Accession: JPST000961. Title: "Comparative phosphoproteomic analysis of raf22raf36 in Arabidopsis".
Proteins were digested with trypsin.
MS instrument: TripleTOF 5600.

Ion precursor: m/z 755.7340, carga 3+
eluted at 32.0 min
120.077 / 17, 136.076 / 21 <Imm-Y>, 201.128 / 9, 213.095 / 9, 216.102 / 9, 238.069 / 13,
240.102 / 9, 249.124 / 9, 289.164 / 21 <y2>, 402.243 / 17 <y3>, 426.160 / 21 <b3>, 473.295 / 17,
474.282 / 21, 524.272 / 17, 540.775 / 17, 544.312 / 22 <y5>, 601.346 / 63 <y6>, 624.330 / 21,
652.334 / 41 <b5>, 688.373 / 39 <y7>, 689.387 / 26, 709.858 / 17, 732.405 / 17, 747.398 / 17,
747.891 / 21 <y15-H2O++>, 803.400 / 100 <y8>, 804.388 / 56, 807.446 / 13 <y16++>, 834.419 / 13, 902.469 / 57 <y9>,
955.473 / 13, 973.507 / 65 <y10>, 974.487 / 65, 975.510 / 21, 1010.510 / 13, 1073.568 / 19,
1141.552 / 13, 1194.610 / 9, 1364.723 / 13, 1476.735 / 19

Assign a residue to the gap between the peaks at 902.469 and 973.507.
The gap is 71.038, which matches alanine (A), residue mass 71.037.

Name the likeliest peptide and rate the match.
FDYILTQQALVAVDSGAAINR
Chance of being right: 99%
Not ruled out: none found

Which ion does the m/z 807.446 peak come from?
Ion: y16++. m/z: 807.446. Corresponds to the last 16 residues (TQQALVAVDSGAAINR), charge 2+.

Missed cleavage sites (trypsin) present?
Zero missed sites.